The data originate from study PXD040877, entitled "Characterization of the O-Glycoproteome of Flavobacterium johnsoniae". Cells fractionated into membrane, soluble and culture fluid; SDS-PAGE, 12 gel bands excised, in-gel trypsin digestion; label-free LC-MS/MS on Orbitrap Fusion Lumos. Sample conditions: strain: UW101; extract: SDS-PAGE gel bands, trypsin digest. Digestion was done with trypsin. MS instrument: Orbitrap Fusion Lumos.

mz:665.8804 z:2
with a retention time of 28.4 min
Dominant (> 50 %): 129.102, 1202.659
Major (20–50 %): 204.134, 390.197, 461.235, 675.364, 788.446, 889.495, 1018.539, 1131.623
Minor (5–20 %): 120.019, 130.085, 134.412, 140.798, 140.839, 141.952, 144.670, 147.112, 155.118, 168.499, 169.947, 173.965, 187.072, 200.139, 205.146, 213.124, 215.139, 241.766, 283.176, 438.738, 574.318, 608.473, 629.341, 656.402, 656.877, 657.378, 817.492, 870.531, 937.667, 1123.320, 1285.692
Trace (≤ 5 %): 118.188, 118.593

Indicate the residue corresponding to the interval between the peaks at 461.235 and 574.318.
The gap is 113.083, which matches leucine or isoleucine (L/I), residue mass 113.084.

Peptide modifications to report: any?
No, there is none to report.

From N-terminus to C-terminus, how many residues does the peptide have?
The peptide is 13 residues long.

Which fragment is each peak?
129.102 = y1-H2O, 130.085 = y1-NH3, 147.112 = y1, 187.072 = GE internal, 200.139 = b2, 204.134 = y2, 215.139 = TI internal, 390.197 = y4, 461.235 = y5, 574.318 = y6, 656.402 = b6, 656.877 = precursor-H2O 2+, 657.378 = precursor-H2O 2+ M+1, 675.364 = y7, 788.446 = y8, 870.531 = b8, 889.495 = y9, 1018.539 = y10, 1131.623 = y11, 1202.659 = y12

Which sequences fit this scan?
  KALETITIAGEGK - 0.99